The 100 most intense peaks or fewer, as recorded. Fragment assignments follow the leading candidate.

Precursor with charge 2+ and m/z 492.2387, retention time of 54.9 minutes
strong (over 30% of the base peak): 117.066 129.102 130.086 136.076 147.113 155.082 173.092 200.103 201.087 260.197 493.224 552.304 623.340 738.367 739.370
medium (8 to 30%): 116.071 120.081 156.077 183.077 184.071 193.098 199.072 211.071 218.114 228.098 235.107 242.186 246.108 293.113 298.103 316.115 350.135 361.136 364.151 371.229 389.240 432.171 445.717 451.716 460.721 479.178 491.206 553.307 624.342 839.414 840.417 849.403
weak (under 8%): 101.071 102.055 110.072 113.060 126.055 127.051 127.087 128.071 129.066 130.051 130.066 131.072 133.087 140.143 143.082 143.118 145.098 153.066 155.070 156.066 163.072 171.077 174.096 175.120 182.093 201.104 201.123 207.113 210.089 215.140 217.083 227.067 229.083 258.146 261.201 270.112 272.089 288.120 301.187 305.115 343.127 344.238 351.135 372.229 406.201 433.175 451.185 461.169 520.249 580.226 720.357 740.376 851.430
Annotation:
102.06	Imm-E
117.07	a1
129.10	y1-H2O
130.09	y1-NH3
136.08	Imm-Y
147.11	y1
199.07	TD-H2O internal
207.11	AY-CO internal
217.08	TD internal
218.11	a2
228.10	b2-H2O
235.11	AY internal
242.19	y2-H2O
246.11	b2
260.20	y2
261.20	y2 iso1
288.12	TDA internal
293.11	YE internal
343.13	b3-H2O
350.14	DAY internal
351.14	DAY internal iso1
361.14	b3
364.15	AYE internal
371.23	y3-H2O
372.23	y3-H2O iso1
389.24	y3
406.20	YEL internal
432.17	b4
433.18	b4 iso1
451.19	TDAY internal
479.18	DAYE internal
552.30	y4
553.31	y4 iso1
623.34	y5
624.34	y5 iso1
720.36	y6-H2O
738.37	y6
739.37	y6 iso1
740.38	y6 iso2
839.41	y7
840.42	y7 iso1
Likeliest peptide: [+57.0215]-STDAYELK [85%]
Bond coverage: 7 of 7
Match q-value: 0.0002
Neutral mass: 982.463 Da
Order taken from the database: none

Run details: Sample origin: Homo sapiens. Sample conditions: material: skin stratum corneum (tape strip); clinical group: actinic keratosis lesion. Protein digestion was performed with trypsin. Instrument = Q Exactive; fragmentation = HCD.